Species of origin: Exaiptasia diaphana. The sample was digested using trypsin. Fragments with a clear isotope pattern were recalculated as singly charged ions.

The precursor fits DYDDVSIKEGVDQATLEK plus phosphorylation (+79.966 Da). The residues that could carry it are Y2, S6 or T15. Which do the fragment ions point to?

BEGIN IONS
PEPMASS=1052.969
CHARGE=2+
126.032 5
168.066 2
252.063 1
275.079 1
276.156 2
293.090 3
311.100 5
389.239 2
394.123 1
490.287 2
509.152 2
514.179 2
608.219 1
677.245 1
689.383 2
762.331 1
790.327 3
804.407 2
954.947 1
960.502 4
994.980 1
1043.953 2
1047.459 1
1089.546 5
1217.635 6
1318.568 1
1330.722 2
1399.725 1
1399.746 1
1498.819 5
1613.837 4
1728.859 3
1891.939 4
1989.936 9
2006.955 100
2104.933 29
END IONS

The site is S6: DYDDVS(ph)IKEGVDQATLEK. When tested against b3 at 394.123, b4 at 509.152 and b5 at 608.219, the placement at S6 holds and the placement at Y2 does not. The modification must be on S6, not on T15, to fit y9 at 960.502, y10 at 1089.546 and y11 at 1217.635.

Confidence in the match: 0.99
Peak annotations:
276.156	y2
389.239	y3
394.123	b3
490.287	y4
509.152	b4
608.219	b5
677.245	b6-H3PO4
689.383	y6
790.327	b7-H3PO4
804.407	y7
960.502	y9
1043.953	precursor-H2O++
1047.459	b9-H3PO4
1089.546	y10
1217.635	y11
1318.568	b12-H3PO4
1330.722	y12
1399.746	y13-H3PO4
1498.819	y14-H3PO4
1613.837	y15-H3PO4
1728.859	y16-H3PO4
1891.939	y17-H3PO4
2104.933	precursor